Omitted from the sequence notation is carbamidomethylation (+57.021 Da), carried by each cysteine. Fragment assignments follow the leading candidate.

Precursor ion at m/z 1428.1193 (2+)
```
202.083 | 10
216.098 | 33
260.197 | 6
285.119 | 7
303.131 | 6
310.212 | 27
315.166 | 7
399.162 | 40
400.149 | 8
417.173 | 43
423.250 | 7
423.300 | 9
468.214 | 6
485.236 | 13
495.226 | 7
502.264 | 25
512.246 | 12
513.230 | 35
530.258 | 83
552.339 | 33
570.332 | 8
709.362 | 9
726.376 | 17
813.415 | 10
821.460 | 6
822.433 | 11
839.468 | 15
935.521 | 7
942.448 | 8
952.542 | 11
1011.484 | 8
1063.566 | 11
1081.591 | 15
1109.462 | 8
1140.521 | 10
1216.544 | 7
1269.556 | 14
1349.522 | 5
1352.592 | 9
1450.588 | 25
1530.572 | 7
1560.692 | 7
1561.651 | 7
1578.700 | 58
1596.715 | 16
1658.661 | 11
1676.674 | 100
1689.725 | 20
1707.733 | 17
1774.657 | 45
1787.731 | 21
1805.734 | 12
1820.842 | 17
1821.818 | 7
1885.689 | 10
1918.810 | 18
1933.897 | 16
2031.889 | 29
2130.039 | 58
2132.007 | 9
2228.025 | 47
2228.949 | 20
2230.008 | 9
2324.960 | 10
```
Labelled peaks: 260.20 [y2 +IK], 570.33 [y4 +FY], 813.42 [y6 +NE], 942.45 [y7 +E], 1109.46 [y8 +S[Phospho]], 1774.66 [y13], 2228.95 [y17], 216.10 [b2 +NT], 303.13 [b3 +S], 417.17 [b4 +N], 530.26 [b5 +I], 726.38 [b7 +PV], 839.47 [b8 +I], 952.54 [b9 +L], 1081.59 [b10 +E], 1011.48 [y8-98], 1140.52 [y9-98], 1269.56 [y10-98], 1349.52 [y10-18], 1450.59 [y11-98], 1676.67 [y13-98], 1805.73 [y14-98], 1885.69 [y14-18], 1918.81 [y15-98], 2031.89 [y16-98], 2228.03 [y18-98], 285.12 [b3-18], 399.16 [b4-18], 400.15 [b4-17], 512.25 [b5-18], 513.23 [b5-17], 709.36 [b7-17], 821.46 [b8-18], 822.43 [b8-17], 935.52 [b9-17], 1063.57 [b10-18], 502.26 [a5], 202.08 [internal SN], 310.21 [internal IPV], 315.17 [internal SNI], 423.30 [internal IPVI], 552.34 [internal PVILE]
Match: NTSNIPVILEPET[Phospho]EES[Phospho]ENEFYIK
Chance of being right: 99%
PTMs: phosphorylation on T13 and phosphorylation on S16 | Molecular formula: C119H185N27O50P2 | Intensity explained: 72% | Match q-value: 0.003 | Order not fixed by the main ion series: N1-T2, P11-E15, N18-E19, F20-Y21, I22-K23

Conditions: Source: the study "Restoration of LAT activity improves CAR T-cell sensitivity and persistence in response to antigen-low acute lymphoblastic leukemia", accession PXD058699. In terms of species, the sample is from Homo sapiens. The digesting enzyme was trypsin. Measured on Q Exactive HF-X. The peak lists were processed by MaxQuant, which moves fragments of known charge to their 1+ m/z.